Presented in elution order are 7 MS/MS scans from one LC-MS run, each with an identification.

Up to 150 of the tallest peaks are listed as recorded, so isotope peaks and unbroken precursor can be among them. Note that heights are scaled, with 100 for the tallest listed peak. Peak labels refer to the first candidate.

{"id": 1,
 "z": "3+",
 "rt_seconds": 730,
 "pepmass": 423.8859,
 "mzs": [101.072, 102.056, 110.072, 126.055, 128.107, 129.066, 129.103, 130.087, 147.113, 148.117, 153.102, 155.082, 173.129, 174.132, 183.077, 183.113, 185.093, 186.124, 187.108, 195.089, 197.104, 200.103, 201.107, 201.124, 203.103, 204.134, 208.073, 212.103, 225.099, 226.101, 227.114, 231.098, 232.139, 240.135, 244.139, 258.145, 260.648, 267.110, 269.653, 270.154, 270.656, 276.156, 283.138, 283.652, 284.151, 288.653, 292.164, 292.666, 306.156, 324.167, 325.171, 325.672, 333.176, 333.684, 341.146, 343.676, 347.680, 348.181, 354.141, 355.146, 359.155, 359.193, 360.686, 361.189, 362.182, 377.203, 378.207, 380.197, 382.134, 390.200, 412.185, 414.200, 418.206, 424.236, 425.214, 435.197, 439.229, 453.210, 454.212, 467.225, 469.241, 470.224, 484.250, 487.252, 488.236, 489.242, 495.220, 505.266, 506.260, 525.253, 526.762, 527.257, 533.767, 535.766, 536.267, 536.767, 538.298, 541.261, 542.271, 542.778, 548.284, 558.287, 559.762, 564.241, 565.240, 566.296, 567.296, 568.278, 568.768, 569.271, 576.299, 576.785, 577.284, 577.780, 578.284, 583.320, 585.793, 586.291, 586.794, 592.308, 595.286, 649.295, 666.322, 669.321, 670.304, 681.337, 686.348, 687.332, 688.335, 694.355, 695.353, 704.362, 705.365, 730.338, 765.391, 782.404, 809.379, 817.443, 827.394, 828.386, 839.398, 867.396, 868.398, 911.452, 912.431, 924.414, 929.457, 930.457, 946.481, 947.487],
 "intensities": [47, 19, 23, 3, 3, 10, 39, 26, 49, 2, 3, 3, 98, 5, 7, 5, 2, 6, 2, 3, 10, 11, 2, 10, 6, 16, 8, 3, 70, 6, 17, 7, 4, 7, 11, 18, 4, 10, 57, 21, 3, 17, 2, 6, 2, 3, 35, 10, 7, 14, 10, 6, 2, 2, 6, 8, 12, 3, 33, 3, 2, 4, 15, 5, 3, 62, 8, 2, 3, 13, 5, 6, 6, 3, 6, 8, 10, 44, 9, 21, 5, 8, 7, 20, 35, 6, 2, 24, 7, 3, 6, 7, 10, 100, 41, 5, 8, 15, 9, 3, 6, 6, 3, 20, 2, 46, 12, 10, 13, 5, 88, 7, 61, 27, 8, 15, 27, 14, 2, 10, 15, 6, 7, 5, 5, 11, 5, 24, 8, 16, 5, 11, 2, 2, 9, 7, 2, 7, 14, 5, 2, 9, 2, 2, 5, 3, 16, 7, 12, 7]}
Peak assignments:
576.299,y(5)
225.099,SH internal
377.203,y(3)
577.284,y(10)-NH3 2+
147.113,y(1)
101.072,Q immonium
566.296,b(5)
453.210,b(4)
129.103,y(1)-H2O
488.236,y(4)-NH3
354.141,SHE internal
585.793,y(10) 2+
577.780,y(10)-NH3 2+ 13C
130.087,y(1)-NH3
505.266,y(4)
687.332,y(6)-NH3
110.072,H immonium
467.225,SHEL internal
487.252,y(4)-H2O
102.056,E immonium
258.145,y(2)-H2O
276.156,y(2)
694.355,b(6)
929.457,y(8)-NH3
586.291,y(10) 2+ 13C
324.167,b(3)
347.680,b(6) 2+
946.481,y(8)
567.296,b(5) 13C
200.103,QA internal
704.362,y(6)
267.110,HE internal
197.104,SH-CO internal
533.767,y(9)-NH3 2+
454.212,b(4) 13C
765.391,b(7)
435.197,b(4)-H2O
578.284,y(10)-NH3 2+ 13C2
538.298,a(5)
378.207,y(3) 13C
688.335,y(6)-NH3 13C
343.676,y(6)-H2O 2+
930.457,y(8)-NH3 13C
231.098,TE internal
947.487,y(8) 13C
306.156,b(3)-H2O
576.785,y(10)-H2O 2+
817.443,y(7)
558.287,y(5)-H2O
489.242,y(4)-NH3 13C
226.101,SH internal 13C
203.103,TE-CO internal
341.146,QTE-H2O internal
283.652,b(5) 2+
425.214,a(4)
418.206,prec-NH3 3+
548.284,b(5)-H2O
695.353,b(6) 13C
686.348,y(6)-H2O
359.193,y(3)-H2O
288.653,y(5) 2+
348.181,b(6) 2+ 13C
355.146,SHE internal 13C
284.151,b(5) 2+ 13C
586.794,y(10) 2+ 13C2
705.365,y(6) 13C
187.108,b(2)
201.107,QA internal 13C
148.117,y(1) 13C
359.155,QTE internal
Rank 1: VSHELQAQTEK
Certainty: 99%
Backbone bonds with an ion: 10 of 10
Another precursor seems to contribute: SLSRPPQDGEGK, charge 3, m/z 424.22; its peaks: b(2) 201.124, y(2) 204.134, y(3) 333.176, y(4) 390.200, y(7) 730.338, y(8) 827.394

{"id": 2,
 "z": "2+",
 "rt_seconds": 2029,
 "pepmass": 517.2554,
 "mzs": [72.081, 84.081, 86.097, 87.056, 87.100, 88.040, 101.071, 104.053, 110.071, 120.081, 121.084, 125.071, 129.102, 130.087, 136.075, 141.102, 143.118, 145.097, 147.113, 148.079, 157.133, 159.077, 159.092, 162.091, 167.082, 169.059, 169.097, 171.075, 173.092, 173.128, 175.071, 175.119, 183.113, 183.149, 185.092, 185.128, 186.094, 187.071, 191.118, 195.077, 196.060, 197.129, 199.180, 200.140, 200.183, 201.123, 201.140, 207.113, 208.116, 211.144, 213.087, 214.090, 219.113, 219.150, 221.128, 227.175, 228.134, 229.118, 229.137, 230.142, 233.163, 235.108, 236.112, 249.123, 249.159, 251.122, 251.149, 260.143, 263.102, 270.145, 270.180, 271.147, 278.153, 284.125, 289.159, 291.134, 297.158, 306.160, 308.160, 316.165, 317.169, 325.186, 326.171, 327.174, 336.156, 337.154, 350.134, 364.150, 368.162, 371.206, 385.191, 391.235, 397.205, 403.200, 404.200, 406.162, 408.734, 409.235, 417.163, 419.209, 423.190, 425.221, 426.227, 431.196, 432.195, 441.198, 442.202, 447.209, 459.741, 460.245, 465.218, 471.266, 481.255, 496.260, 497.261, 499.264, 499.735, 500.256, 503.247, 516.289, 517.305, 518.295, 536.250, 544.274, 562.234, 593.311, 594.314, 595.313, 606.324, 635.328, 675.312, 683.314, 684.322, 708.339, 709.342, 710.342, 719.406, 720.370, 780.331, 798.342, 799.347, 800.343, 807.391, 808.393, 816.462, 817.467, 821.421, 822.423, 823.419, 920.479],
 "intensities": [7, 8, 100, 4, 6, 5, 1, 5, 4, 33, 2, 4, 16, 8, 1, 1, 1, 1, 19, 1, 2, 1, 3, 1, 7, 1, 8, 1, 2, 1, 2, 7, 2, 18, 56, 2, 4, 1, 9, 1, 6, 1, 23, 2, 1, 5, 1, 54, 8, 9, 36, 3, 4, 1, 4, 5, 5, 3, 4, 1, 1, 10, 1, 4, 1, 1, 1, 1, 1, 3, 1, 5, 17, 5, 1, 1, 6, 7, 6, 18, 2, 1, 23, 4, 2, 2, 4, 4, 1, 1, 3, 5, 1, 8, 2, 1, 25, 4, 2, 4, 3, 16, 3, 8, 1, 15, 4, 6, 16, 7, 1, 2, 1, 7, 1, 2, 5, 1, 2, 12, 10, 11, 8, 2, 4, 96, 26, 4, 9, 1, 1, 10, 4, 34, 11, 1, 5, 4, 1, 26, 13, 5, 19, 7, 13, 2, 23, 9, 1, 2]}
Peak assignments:
86.097,L/I immonium
593.311,y(5)
185.092,a(2)
213.087,b(2)
708.339,y(6)
120.081,F immonium
594.314,y(5) 13C
821.421,y(7)
326.171,b(3)
147.113,y(1)
183.149,PL-CO internal
278.153,y(2)
459.741,y(8) 2+
129.102,y(1)-H2O
425.221,y(3)
441.198,b(4)
709.342,y(6) 13C
211.144,PL internal
822.423,y(7) 13C
84.081,K-NH3 immonium
169.097,PA internal
130.087,y(1)-NH3
460.245,y(8) 2+ 13C
496.260,y(4)
297.158,y(5) 2+
308.160,b(3)-H2O
87.100,L/I immonium 13C
447.209,PAFM internal
284.125,DPA internal
201.123,LD-CO internal
104.053,M immonium
88.040,a(1)
595.313,y(5) 13C2
327.174,b(3) 13C
186.094,a(2) 13C
442.202,b(4) 13C
214.090,b(2) 13C
426.227,y(3) 13C
423.190,b(4)-H2O
229.118,LD internal
121.084,F immonium 13C
823.419,y(7) 13C2
195.077,b(2)-H2O
141.102,PA-CO internal
497.261,y(4) 13C
710.342,y(6) 13C2
397.205,LDPA internal
260.143,y(2)-H2O
Rank 1: DPLDPAFMK
Certainty: 99%
Backbone bonds with an ion: 8 of 8
Another precursor seems to contribute: FAPINTPFK, charge 2, m/z 517.79; its peaks: b(2) 219.113, b(3) 316.165, y(3) 391.235, y(5) 606.324, y(6) 719.406, y(7) 816.462

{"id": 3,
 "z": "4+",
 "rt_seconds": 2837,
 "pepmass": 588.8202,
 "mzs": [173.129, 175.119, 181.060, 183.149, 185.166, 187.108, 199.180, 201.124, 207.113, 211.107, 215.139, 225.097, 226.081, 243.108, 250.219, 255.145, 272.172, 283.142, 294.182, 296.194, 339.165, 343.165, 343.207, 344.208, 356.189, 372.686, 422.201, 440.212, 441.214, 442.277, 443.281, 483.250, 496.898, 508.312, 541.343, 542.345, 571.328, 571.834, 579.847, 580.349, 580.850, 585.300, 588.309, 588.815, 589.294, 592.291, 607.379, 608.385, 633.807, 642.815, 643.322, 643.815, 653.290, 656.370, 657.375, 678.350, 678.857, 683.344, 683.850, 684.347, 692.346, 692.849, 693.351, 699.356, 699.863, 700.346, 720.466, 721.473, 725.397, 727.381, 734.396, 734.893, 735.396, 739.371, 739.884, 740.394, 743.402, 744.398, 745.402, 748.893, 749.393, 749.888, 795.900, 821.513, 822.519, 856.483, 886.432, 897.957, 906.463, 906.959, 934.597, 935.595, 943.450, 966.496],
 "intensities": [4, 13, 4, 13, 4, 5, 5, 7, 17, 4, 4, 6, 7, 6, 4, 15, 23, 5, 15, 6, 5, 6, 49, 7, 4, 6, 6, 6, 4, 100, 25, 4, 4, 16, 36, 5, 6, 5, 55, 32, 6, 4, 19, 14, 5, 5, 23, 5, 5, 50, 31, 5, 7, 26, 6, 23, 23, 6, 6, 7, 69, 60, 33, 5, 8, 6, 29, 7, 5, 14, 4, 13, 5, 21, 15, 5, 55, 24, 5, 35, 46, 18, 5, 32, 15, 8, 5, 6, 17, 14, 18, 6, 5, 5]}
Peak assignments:
442.277,y(4)
692.346,b(13) 2+
692.849,b(13) 2+ 13C
743.402,y(7)
642.815,b(12) 2+
343.207,y(3)
749.393,b(14) 2+ 13C
541.343,y(5)
748.893,b(14) 2+
693.351,b(13) 2+ 13C2
643.322,b(12) 2+ 13C
656.370,y(6)
443.281,y(4) 13C
744.398,y(7) 13C
272.172,y(2)
749.888,b(14) 2+ 13C2
906.463,b(17) 2+
255.145,y(2)-NH3
739.884,b(14)-H2O 2+
906.959,b(17) 2+ 13C
588.815,prec 4+
175.119,y(1)
856.483,y(8)
201.124,b(2)
684.347,b(13)-H2O 2+ 13C2
344.208,y(3) 13C
296.194,b(3)-H2O
657.375,y(6) 13C
683.850,b(13)-H2O 2+ 13C
897.957,b(17)-NH3 2+
683.344,b(13)-H2O 2+
542.345,y(5) 13C
633.807,b(12)-H2O 2+
725.397,y(7)-H2O
745.402,y(7) 13C2
585.300,b(11) 2+
173.129,a(2)
Rank 1: LSLGDHKPSSFDVIISDVVAPR
Certainty: 99%
Backbone bonds with an ion: 12 of 21
Another precursor seems to contribute: QNLTIVTLFK, charge 2, m/z 588.85; its peaks: b(2) 243.108, y(2) 294.182, y(4) 508.312, y(5) 607.379, y(6) 720.466, y(7) 821.513, y(8) 934.597

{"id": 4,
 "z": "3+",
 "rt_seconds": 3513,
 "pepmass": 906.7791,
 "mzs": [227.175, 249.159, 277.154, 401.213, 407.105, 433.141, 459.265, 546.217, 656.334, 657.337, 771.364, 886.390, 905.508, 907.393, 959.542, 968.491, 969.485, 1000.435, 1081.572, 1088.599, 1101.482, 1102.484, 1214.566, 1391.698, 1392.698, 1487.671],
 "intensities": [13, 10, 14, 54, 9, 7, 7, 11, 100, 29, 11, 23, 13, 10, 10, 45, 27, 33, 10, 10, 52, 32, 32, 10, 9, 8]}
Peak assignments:
656.334,y(6)
401.213,y(3)
1101.482,y(10)
1000.435,y(9)
1102.484,y(10) 13C
1214.566,y(11)
657.337,y(6) 13C
886.390,y(8)
277.154,b(2)
227.175,LI internal
771.364,y(7)
1088.599,b(9)
1391.698,b(12)
249.159,a(2)
1392.698,b(12) 13C
433.141,EGMD internal
Rank 1: YLIQSLQIEGMDILTNDDPSAPER
Certainty: 90%
Backbone bonds with an ion: 10 of 23

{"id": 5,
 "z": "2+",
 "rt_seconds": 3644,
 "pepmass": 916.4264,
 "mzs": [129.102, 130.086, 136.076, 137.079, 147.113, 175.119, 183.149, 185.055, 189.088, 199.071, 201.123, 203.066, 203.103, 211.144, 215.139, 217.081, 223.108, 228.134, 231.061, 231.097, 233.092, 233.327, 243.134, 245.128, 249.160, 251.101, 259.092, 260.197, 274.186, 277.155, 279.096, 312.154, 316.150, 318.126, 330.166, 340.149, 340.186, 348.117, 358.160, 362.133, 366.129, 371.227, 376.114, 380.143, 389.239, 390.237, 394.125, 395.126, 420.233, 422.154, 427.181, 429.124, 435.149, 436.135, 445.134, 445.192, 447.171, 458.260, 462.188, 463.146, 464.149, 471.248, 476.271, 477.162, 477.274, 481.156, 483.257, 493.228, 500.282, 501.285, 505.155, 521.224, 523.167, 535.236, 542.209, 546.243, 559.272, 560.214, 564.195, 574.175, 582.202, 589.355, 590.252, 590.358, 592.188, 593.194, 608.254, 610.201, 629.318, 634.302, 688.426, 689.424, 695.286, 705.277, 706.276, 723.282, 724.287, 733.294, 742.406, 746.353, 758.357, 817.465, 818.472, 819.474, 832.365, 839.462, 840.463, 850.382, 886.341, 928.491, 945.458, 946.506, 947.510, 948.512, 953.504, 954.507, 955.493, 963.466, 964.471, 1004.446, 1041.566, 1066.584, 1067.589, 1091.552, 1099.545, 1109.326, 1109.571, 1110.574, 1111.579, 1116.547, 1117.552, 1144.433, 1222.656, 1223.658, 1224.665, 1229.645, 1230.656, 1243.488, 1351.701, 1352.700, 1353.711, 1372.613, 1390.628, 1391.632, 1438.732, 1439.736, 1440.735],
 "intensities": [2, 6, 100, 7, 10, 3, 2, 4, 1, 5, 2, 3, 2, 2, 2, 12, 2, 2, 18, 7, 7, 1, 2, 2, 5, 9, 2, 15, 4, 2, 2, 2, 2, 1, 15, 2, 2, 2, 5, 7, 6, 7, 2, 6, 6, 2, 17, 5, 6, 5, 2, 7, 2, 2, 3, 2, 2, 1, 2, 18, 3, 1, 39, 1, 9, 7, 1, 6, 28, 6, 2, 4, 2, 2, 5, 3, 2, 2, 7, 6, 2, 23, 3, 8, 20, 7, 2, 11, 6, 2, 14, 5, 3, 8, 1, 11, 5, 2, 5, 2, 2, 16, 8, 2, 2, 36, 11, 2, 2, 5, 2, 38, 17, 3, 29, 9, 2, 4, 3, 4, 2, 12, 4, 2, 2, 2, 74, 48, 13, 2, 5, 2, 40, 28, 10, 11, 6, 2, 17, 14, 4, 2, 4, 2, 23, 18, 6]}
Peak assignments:
136.076,Y immonium
1109.571,y(9)
1110.574,y(9) 13C
1222.656,y(10)
476.271,y(4)
946.506,y(8)
1223.658,y(10) 13C
1438.732,y(12)
589.355,y(5)
592.188,b(5)-H2O
231.061,b(2)
463.146,b(4)-H2O
1439.736,y(12) 13C
394.125,b(3)
947.510,y(8) 13C
1351.701,y(11)
817.465,y(7)
330.166,SEL internal
260.197,y(2)
1352.700,y(11) 13C
688.426,y(6)
1111.579,y(9) 13C2
217.081,SE internal
723.282,b(6)
610.201,b(5)
147.113,y(1)
1224.665,y(10) 13C2
251.101,YS internal
477.274,y(4) 13C
590.358,y(5) 13C
818.472,y(7) 13C
705.277,b(6)-H2O
593.194,b(5)-H2O 13C
481.156,b(4)
362.133,YSE-H2O internal
137.079,Y immonium 13C
231.097,EE-CO internal
233.092,YS-H2O internal
371.227,y(3)-H2O
366.129,a(3)
1440.735,y(12) 13C2
380.143,YSE internal
130.086,y(1)-NH3
389.239,y(3)
493.228,YSEL internal
689.424,y(6) 13C
358.160,EEV internal
249.160,LY-CO internal
928.491,y(8)-H2O
199.071,SE-H2O internal
395.126,b(3) 13C
724.287,b(6) 13C
422.154,YEE internal
521.224,YEEV internal
1353.711,y(11) 13C2
203.066,a(2)
464.149,b(4)-H2O 13C
948.512,y(8) 13C2
695.286,a(6)
243.134,EL internal
312.154,SEL-H2O internal
1091.552,y(9)-H2O
277.155,LY internal
376.114,b(3)-H2O
535.236,ELYE internal
1243.488,b(10)
279.096,DY internal
582.202,a(5)
886.341,b(7)
129.102,y(1)-H2O
1144.433,b(9)
223.108,YS-CO internal
215.139,EL-CO internal
819.474,y(7) 13C2
201.123,LS internal
340.149,EEV-H2O internal
259.092,EE internal
706.276,b(6)-H2O 13C
458.260,y(4)-H2O
471.248,EEVL internal
189.088,SE-CO internal
Rank 1: DDYSELYEEVLSEIK
Certainty: 99%
Backbone bonds with an ion: 13 of 14

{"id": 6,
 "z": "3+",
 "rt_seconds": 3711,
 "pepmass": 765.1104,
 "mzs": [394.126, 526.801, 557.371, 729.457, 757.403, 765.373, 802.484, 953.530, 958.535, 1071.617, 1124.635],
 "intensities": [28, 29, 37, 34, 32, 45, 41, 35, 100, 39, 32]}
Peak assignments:
958.535,y(9)
1071.617,y(10)
557.371,y(5)
953.530,b(9)
729.457,y(7)
757.403,b(7)
526.801,b(10) 2+
Rank 1: KVSDLDVPVVAVLNDTAGVLIR
Certainty: 90%
Backbone bonds with an ion: 7 of 21

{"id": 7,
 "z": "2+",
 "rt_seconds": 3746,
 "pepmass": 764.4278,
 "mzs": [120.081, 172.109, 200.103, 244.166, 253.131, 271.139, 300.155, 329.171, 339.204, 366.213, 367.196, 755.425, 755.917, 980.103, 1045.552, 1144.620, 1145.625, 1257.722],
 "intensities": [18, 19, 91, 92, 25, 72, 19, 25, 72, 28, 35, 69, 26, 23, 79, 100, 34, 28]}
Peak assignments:
1144.620,y(10)
244.166,y(2)
200.103,b(2)
1045.552,y(9)
271.139,b(3)
755.425,prec-H2O 2+
367.196,b(4)-NH3
1145.625,y(10) 13C
366.213,b(4)-H2O
1257.722,y(11)
755.917,prec-NH3 2+
253.131,b(3)-H2O
172.109,a(2)
Rank 1: QAAIVDMLLDTLPK
Certainty: 90%
Backbone bonds with an ion: 5 of 13

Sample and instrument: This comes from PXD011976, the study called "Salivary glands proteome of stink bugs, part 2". The sample derives from Nezara viridula. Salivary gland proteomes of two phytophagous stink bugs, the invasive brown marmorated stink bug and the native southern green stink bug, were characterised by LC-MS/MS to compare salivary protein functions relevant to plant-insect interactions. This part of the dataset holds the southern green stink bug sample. Conditions of this sample: material: salivary glands; sex and stage: mature female; extract: soluble protein extract, trypsin digest. Protease used: trypsin. The experiment used Q Exactive Plus as its mass spectrometer.